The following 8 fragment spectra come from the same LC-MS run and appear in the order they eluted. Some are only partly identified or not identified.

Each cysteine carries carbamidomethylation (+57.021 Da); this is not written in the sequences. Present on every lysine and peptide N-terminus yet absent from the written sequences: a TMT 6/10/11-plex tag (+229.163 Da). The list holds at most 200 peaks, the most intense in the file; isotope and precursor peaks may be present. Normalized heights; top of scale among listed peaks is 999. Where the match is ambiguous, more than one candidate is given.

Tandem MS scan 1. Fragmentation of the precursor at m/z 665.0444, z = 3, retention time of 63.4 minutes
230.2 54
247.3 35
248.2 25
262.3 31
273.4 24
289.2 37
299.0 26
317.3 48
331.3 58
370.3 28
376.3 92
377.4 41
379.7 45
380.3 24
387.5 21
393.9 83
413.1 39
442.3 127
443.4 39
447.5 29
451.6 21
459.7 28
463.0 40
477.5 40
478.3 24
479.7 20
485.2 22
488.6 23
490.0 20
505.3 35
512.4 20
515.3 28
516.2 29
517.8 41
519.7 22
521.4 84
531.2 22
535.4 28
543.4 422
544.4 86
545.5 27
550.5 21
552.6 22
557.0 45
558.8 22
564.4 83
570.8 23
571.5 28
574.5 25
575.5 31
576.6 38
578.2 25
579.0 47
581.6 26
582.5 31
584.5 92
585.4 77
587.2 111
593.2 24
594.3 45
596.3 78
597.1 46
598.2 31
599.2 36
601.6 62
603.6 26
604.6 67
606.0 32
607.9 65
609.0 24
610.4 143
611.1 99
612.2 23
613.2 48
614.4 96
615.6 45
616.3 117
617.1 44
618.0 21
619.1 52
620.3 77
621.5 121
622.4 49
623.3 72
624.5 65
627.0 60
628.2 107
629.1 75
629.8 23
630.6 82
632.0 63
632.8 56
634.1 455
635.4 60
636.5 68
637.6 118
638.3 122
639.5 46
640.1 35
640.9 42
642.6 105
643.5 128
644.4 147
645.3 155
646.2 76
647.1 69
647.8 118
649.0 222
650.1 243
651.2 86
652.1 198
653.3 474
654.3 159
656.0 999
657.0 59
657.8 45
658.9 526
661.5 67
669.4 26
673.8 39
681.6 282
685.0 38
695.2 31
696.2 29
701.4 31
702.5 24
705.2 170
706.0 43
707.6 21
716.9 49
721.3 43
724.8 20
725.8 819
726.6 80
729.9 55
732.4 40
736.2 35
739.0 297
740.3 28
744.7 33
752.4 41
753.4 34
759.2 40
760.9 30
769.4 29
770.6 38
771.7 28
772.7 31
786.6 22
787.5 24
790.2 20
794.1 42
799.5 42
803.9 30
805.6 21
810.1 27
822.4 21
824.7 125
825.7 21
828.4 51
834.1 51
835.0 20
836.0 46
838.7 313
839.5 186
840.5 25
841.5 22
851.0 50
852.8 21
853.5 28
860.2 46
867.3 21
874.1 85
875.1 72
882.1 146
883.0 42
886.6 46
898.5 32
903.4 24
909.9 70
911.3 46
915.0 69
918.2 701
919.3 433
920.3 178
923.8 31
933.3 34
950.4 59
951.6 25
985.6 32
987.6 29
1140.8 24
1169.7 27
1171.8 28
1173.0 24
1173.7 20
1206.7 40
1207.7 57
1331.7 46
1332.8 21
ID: SPESRPSVVYPSTK with an M+1 precursor
ID confidence: near certain
Calculated monoisotopic mass: 1991.1093 Da | Share of listed intensity explained: 20% | Protein's organism: Homo sapiens | Neutral mass: 1992.111 Da (M+1 peak)
Fragment assignments:
y11^2 725.8
prec-H2O^3 658.9
b3 543.4
y13^2 838.7
y4-NH3 644.4
y4-H2O 643.5
b6^2 442.3
y5 824.7
y1 376.3
b3 M+1 544.4
y3 564.4
b5^2 393.9
y4 661.5
b10 1331.7
y9 1206.7
y5 M+1 825.7
b10 M+1 1332.8

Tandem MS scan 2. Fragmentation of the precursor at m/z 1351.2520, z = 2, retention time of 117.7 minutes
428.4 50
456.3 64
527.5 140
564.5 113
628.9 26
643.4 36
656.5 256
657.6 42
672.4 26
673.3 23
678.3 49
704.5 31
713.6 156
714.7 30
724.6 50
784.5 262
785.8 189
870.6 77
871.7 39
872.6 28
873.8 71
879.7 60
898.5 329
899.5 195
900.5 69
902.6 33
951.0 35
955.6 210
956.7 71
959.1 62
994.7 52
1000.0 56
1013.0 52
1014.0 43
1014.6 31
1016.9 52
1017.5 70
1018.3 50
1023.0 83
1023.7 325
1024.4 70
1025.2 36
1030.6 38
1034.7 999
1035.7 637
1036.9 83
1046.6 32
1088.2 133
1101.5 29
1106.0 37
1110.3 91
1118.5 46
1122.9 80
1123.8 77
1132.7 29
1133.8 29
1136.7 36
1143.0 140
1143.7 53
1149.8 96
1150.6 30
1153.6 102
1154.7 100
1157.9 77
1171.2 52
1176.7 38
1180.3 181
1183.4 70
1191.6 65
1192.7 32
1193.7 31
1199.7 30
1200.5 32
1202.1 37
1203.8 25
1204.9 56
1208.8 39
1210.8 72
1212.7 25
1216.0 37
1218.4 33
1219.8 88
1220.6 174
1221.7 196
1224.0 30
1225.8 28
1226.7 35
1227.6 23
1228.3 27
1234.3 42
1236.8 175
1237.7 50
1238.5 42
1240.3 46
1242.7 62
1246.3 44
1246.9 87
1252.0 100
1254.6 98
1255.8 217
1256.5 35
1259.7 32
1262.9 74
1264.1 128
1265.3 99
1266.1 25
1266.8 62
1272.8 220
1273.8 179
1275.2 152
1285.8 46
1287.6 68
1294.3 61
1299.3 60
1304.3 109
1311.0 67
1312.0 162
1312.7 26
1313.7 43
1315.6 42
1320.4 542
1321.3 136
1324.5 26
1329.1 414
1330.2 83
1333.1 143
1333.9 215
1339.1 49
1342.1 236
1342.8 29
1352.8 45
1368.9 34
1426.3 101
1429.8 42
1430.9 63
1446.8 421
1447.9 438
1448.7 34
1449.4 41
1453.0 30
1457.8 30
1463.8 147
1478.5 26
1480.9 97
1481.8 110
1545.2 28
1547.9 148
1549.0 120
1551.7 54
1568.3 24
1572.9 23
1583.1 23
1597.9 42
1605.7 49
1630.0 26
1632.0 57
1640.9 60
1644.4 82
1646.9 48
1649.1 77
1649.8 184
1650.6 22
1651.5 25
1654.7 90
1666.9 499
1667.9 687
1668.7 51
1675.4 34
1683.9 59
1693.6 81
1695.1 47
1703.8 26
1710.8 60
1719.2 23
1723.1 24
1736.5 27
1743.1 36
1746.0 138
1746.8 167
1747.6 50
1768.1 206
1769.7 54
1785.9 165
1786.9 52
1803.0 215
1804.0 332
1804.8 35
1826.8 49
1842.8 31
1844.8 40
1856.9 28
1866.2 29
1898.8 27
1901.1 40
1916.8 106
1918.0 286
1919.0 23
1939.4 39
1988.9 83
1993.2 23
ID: IIAEGANGPTTPEADKIFLER with an M+1 precursor
ID confidence: near certain
Calculated monoisotopic mass: 2699.4900 Da | Share of listed intensity explained: 35% | Neutral mass: 2700.489 Da (M+1 peak)
Fragment assignments:
y6 1034.7
y6 M+1 1035.7
b15 1666.9
y10 M+1 1447.9
y10 1446.8
b7 898.5
b6 784.5
b4 656.5
prec-H2O^2 1342.1
y14 1803.0
b8 955.6
b7 M+1 899.5
b15-NH3 1649.8
y13 M+1 1746.8
y11 1547.9
b13-NH3 1463.8
b3 527.5
y13 1746.0
y11 M+1 1549.0
y4 564.5
b13 M+1 1481.8
b10 1153.6
b11 1254.6
b13 1480.9
y7 1149.8
a7 870.6
b8 M+1 956.7
b2 456.3
a2 428.4
b4 M+1 657.6
y10-NH3 1429.8
b10-NH3 1136.7
y7 M+1 1150.6
y7-NH3 1132.7
y8-NH3 1203.8

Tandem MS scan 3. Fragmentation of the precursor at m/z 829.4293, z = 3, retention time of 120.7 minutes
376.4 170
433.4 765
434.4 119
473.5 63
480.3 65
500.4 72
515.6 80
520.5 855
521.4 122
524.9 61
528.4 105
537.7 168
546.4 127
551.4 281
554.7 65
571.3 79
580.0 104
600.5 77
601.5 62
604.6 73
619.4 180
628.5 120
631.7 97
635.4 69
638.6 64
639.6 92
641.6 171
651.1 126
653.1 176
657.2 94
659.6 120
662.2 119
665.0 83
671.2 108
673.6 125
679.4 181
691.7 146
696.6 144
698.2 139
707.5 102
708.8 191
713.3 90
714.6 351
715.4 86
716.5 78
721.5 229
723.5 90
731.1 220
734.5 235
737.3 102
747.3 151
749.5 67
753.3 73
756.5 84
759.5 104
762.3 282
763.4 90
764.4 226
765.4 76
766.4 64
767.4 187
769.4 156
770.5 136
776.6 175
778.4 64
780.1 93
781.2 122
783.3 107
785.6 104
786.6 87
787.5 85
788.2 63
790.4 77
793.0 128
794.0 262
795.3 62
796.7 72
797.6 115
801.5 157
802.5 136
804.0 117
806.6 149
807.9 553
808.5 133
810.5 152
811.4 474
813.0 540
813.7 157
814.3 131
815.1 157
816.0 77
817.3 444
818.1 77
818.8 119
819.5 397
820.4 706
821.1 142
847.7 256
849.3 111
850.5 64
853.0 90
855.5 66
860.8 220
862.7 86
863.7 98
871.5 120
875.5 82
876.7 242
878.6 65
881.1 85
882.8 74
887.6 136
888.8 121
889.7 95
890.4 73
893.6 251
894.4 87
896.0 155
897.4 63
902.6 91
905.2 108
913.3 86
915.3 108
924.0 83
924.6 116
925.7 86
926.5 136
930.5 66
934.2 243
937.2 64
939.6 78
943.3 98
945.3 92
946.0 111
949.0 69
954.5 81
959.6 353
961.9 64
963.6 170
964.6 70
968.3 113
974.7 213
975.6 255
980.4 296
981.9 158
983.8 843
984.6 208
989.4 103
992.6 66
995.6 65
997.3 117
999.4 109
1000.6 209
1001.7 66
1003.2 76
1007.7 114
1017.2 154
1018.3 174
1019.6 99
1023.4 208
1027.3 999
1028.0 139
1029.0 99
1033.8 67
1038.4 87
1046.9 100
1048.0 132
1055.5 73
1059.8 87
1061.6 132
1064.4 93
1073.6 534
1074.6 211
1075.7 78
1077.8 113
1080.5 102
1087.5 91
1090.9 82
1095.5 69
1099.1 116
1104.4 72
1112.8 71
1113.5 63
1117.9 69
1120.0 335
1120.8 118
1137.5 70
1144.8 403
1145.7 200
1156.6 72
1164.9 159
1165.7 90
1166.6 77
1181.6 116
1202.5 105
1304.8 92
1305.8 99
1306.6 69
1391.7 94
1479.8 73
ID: IEYEPLVACSSCLDVSGK with an M+1 precursor
ID confidence: near certain
Calculated monoisotopic mass: 2484.2646 Da | Share of listed intensity explained: 27% | Protein's organism: Homo sapiens | Neutral mass: 2485.266 Da (M+1 peak)
Fragment assignments:
b16^2 1027.3
y3 520.5
b15^2 983.8
y2 433.4
y13^2 813.0
b7 1073.6
b8 1144.8
y6 847.7
b14^2 934.2
b13^2 876.7
y5 734.5
b4 764.4
b6 974.7
b7 M+1 1074.6
b8 M+1 1145.7
b9^2 653.1
y1 376.4
b10^2 696.6
y3 M+1 521.4
y2 M+1 434.4
y9 1181.6
y7 or y16^2 1007.7
b10 1391.7
b9 1304.8
y12^2 756.5
b4 M+1 765.4
b3 635.4

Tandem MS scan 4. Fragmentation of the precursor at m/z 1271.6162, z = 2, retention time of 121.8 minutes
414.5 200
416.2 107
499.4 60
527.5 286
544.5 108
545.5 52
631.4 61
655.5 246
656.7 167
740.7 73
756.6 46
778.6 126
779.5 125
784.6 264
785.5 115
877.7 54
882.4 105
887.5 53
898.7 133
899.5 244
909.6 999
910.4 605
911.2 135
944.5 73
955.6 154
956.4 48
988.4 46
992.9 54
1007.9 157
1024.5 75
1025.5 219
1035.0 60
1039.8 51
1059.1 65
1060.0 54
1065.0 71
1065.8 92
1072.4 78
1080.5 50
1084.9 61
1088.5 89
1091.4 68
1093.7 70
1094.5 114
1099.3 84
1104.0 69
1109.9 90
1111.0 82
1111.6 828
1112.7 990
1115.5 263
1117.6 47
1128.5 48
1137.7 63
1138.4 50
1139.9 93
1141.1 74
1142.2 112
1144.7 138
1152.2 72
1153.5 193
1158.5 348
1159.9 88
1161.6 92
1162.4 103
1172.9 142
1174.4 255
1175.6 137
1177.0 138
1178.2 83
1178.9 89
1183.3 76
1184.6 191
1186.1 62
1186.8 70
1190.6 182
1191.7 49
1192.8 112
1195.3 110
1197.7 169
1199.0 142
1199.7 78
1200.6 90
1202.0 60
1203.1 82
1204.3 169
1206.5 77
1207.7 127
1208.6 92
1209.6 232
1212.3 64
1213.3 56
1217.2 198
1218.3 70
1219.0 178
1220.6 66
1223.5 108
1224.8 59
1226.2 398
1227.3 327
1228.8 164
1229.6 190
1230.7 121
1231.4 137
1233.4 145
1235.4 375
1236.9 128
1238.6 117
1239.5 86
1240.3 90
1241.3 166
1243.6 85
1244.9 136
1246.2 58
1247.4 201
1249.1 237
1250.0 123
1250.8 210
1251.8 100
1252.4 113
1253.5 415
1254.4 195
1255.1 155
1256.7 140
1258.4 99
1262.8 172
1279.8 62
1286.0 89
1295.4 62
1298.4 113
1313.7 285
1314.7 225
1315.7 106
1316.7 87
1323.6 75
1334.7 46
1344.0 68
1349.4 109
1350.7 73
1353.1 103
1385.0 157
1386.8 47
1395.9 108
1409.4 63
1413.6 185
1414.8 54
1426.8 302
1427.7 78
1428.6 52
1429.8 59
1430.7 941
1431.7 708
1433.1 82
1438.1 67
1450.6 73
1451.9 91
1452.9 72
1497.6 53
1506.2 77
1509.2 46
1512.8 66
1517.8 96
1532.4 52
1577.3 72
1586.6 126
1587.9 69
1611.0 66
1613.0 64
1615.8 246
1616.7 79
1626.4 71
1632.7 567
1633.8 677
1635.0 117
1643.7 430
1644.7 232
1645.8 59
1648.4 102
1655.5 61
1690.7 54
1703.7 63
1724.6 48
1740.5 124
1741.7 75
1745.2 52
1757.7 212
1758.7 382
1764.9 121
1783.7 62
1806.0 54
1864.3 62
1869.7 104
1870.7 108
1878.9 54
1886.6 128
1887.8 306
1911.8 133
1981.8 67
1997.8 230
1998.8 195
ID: AILQENGCLSDSDMFSQAGLR with an M+1 precursor
ID confidence: very likely
Calculated monoisotopic mass: 2540.2202 Da | Share of listed intensity explained: 36% | Protein's organism: Homo sapiens | Neutral mass: 2541.218 Da (M+1 peak)
Fragment assignments:
y8 909.6
b11 1430.7
y10 1111.6
b11 M+1 1431.7
b13 M+1 1633.8
y8 M+1 910.4
b13 1632.7
y15 1643.7
y13 1426.8
b3 527.5
y12 1313.7
b5 784.6
b8 1115.5
b4 655.5
b13-NH3 1615.8
y11-NH3 1209.6
y15 M+1 1644.7
b16 or y18-NH3 1997.8
y12 M+1 1314.7
y16 1757.7
b2 414.5
b9 1228.8
b7 955.6
b6 898.7
y7 778.6
y14 1586.6
b5 M+1 785.5
y5 544.5
y4 416.2
b12 1517.8
b13-NH3 M+1 1616.7
y13 M+1 1427.7
y9 1024.5
y10-H2O 1093.7
y6 631.4
a3 499.4
y5 M+1 545.5
b7 M+1 956.4
a5 756.6

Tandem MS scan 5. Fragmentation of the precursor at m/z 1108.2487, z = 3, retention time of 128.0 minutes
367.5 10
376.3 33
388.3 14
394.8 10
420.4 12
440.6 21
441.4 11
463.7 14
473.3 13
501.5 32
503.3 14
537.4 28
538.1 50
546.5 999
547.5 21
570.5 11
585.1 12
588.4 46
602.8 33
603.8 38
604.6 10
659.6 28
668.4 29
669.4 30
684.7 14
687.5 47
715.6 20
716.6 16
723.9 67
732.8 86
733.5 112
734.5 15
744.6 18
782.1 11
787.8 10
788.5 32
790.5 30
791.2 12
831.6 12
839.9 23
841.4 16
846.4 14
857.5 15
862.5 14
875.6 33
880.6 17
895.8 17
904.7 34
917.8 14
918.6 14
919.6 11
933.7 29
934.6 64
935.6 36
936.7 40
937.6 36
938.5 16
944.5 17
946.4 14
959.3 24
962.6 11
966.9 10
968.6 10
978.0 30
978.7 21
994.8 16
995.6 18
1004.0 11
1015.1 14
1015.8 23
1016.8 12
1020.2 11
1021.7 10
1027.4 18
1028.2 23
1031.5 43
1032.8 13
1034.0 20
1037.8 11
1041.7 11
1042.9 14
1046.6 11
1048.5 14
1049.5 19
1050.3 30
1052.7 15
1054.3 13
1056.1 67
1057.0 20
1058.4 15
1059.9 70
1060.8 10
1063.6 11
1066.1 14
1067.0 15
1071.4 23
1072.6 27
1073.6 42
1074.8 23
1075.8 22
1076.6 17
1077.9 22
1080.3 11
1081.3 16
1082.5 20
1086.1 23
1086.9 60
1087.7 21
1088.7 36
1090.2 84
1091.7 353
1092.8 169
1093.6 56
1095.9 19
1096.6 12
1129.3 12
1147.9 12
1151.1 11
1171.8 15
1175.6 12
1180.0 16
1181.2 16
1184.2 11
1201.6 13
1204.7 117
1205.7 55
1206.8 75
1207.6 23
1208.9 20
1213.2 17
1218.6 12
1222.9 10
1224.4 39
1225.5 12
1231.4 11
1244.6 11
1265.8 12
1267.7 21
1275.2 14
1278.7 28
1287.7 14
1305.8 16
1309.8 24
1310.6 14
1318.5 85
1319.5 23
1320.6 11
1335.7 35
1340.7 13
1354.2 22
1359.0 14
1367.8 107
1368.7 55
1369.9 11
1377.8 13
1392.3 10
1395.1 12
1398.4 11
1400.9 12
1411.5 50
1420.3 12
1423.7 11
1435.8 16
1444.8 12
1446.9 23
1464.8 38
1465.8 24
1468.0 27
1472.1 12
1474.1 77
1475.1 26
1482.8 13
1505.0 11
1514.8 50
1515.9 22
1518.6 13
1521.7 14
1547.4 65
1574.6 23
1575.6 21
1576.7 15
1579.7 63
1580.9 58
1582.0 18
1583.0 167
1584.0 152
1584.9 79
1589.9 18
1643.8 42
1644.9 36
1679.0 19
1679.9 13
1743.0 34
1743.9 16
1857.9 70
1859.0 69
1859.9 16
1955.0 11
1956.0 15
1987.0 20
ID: GTLSVTSSELYFEVDEEDPNFKK with an M+1 precursor
ID confidence: near certain
Calculated monoisotopic mass: 3320.7273 Da | Share of listed intensity explained: 46% | Protein's organism: Homo sapiens | Neutral mass: 3321.724 Da (M+1 peak)
Fragment assignments:
y5^2 or b9^2 546.5
y5 1091.7
y5 M+1 1092.8
b10 1204.7
y2 733.5
b11 or y19^2 1367.8
y8^2 732.8
y18^2 1318.5
y6 1206.8
b15 1857.9
b15 M+1 1859.0
b10 M+1 1205.7
b12 1514.8
y20^2 1411.5
b5 687.5
b4 588.4
b9-H2O 1073.6
b13 1643.8
y8 1464.8
b13 M+1 1644.9
y11^2 904.7
b14 1743.0
b7 875.6
y1 376.3
b3 501.5
b6 788.5
b5-H2O 669.4
y12^2 978.0
y9^2 790.5
y7^2 668.4
y21^2 1468.0
y8 M+1 1465.8
y6 M+1 1207.6
y8-H2O 1446.9
b12 M+1 1515.9
y17^2 1267.7
b14 M+1 1743.9
y2 M+1 734.5

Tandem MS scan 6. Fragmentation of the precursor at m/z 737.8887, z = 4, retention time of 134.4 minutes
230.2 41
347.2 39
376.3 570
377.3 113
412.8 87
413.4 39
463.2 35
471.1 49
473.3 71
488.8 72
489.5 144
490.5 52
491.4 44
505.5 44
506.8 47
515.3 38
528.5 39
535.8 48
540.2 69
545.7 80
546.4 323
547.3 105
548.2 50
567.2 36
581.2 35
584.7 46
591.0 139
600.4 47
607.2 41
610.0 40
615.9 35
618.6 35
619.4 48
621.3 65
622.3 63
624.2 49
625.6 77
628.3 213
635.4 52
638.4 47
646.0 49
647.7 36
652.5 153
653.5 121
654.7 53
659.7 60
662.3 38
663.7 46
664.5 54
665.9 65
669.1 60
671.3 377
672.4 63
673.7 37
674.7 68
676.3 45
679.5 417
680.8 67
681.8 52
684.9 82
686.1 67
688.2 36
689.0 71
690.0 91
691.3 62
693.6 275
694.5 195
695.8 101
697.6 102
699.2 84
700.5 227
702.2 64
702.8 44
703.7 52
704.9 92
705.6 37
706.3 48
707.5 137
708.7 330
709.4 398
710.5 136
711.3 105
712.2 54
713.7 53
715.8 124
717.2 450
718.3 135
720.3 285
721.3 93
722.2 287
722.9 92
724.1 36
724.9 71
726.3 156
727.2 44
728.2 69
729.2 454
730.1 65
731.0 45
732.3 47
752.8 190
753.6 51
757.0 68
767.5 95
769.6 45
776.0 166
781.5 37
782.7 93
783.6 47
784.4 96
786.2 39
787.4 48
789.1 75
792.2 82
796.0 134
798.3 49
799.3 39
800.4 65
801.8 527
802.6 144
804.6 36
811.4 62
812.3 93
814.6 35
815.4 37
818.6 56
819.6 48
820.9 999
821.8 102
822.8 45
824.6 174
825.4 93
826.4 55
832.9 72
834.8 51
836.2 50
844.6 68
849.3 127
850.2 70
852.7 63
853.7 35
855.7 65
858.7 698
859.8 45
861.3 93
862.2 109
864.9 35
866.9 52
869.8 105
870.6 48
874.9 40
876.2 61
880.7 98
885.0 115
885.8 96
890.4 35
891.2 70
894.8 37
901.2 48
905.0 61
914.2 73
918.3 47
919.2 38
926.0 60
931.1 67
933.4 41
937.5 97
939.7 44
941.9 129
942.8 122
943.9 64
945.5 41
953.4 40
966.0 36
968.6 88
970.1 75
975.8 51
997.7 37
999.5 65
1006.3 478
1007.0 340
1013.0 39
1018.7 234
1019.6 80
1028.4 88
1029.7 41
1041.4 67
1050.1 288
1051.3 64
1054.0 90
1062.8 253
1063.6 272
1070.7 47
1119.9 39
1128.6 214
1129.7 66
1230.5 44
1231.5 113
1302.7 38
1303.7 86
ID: EIEMASEERPPAQALEIMM(ox)GLK with an M+1 precursor
ID confidence: very likely
Alternative assignments: EIEMASEERPPAQALEIM(ox)MGLK with an M+1 precursor - long shot
These differ only in where the modification sits.
Calculated monoisotopic mass: 2946.5270 Da | Share of listed intensity explained: 15% | Protein's organism: Homo sapiens | Neutral mass: 2947.526 Da (M+1 peak)
Fragment assignments under the best match:
y1 376.3
b16^2 1006.3
y3 546.4
y4 693.6
b17^2 1062.8
y5 824.6
y2 489.5
b13^2 849.3
b14^2 885.0
y1 M+1 377.3
y3 M+1 547.3
y6 937.5
y5 M+1 825.4
y10^2 690.0
y5^2 412.8
y2 M+1 490.5
b4 732.3
b6 890.4

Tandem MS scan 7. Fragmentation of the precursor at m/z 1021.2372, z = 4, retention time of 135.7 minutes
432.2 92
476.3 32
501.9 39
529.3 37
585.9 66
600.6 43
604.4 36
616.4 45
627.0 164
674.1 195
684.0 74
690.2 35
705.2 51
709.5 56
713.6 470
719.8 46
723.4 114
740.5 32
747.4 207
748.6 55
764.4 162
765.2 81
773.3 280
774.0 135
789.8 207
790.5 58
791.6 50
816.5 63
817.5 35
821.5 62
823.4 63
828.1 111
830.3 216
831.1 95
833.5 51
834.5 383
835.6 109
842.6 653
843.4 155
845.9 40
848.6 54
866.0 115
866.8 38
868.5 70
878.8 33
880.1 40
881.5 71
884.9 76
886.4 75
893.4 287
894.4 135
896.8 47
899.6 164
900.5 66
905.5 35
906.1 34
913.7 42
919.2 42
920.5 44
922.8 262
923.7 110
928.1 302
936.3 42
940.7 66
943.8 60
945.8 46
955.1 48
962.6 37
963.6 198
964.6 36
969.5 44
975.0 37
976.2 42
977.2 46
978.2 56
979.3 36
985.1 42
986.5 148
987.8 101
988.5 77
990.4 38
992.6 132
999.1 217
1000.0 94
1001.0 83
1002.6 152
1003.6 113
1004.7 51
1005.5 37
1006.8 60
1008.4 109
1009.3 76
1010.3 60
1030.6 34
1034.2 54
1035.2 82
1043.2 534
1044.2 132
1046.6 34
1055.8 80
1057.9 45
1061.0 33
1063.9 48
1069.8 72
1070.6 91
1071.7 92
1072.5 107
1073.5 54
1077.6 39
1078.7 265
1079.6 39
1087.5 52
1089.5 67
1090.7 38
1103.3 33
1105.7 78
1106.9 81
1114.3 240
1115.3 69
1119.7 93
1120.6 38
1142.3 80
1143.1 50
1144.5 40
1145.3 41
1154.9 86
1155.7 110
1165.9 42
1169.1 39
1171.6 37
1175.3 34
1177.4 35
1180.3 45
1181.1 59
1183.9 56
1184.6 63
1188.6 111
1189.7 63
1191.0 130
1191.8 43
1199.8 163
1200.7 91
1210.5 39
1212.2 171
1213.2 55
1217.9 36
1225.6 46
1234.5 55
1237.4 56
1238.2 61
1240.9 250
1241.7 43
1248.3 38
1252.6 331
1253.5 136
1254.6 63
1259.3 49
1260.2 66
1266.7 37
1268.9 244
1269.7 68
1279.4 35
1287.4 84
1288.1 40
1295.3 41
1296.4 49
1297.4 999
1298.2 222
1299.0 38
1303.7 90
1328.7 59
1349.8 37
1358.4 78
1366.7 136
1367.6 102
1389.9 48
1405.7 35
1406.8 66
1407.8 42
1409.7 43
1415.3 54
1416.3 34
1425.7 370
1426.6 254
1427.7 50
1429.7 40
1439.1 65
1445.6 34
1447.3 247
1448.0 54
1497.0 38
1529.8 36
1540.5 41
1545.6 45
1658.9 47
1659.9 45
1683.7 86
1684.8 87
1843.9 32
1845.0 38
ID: IADAFSPASVDN(deam)QLNAQLAAGNPGYNPYVECQDSVR
ID confidence: long shot
Alternative assignments: IADAFSPASVDNQLNAQLAAGN(deam)PGYNPYVECQDSVR - long shot; IADAFSPASVDNQLNAQLAAGNPGYNPYVECQDSVR with an M+1 precursor - long shot; IADAFSPASVDNQLN(deam)AQLAAGNPGYNPYVECQDSVR - long shot
Neutral mass: 4080.920 Da
Fragment assignments under the best match:
y14^2 842.6
b18^2 1043.2
b6 834.5
y10 1252.6
y16^2 928.1
y7 893.4
y23^2 1268.9
y18^2 999.1
b5 747.4
y17^2 963.6
y22^2 1212.2
y10^2 627.0
y15^2 899.6
y6 764.4
b8 1002.6
y10 M+1 1253.5
y11 1366.7
y7 M+1 894.4
y8 992.6
b8 M+1 1003.6
b10 1188.6
y9 1155.7
b6 M+1 835.6
y11 M+1 1367.6
y20^2 1119.7
b9-H2O 1071.7
b11 1303.7
y14 M+1 1684.8
y14 1683.7
y6 M+1 765.2
b10 M+1 1189.7
b5 M+1 748.6
b3 529.3
y5 604.4
y4 476.3

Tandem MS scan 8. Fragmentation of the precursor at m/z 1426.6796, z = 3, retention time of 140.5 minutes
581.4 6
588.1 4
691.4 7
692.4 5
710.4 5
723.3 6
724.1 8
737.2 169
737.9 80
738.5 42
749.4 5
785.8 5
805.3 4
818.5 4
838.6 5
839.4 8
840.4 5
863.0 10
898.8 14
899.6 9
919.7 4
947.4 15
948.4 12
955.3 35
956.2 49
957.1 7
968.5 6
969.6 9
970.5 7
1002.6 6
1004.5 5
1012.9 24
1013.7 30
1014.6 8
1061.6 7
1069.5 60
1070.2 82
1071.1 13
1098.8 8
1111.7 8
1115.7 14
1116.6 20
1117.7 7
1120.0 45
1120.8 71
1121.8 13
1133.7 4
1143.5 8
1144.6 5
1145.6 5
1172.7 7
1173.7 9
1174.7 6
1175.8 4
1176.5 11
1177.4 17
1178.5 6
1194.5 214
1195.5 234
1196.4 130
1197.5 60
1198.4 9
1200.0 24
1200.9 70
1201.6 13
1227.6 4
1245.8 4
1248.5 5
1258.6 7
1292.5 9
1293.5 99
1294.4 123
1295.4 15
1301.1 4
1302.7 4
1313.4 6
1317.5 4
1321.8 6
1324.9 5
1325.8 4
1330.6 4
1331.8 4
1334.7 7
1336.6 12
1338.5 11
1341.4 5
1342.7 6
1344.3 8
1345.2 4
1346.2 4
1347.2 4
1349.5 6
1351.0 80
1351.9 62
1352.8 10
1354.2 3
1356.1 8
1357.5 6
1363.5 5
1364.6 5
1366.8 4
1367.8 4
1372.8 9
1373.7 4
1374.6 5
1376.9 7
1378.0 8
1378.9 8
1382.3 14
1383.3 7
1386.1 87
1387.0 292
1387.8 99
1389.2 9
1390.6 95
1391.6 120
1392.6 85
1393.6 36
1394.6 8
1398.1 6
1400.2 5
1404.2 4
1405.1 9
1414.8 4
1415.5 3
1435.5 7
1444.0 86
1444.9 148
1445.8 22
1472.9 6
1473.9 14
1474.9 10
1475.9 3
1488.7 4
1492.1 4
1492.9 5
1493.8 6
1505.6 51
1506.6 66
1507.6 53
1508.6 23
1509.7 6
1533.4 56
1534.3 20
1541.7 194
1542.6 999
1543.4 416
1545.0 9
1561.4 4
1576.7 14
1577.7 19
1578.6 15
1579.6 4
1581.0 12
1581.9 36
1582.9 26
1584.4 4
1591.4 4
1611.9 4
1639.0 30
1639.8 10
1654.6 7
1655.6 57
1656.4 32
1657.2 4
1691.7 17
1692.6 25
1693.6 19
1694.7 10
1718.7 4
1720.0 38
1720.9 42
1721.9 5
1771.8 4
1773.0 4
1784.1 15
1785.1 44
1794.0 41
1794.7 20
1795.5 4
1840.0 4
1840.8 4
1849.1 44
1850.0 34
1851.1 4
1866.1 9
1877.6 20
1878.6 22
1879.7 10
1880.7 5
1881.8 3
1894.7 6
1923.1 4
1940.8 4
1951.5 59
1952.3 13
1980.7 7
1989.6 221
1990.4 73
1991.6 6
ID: APPPVFYN(deam)KPPEIDITCWDADPVPEEEEGFEGGD with an M+2 precursor
ID confidence: very likely
Calculated monoisotopic mass: 4274.9924 Da | Share of listed intensity explained: 16% | Protein's organism: Homo sapiens | Neutral mass: 4277.017 Da (M+2 peak)
Fragment assignments:
y11 1194.5
b23^2 1541.7
b9^2 737.2
y12 1293.5
y13 1390.6
b20^2 1386.1
b21^2 1444.0
b19^2 1351.0
y14 1505.6

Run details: The analysed material came from Homo sapiens. The proteins were cleaved with trypsin. How were the spectra acquired? On Orbitrap Fusion Lumos, using CID. Fragment m/z values are accurate only to about 0.5.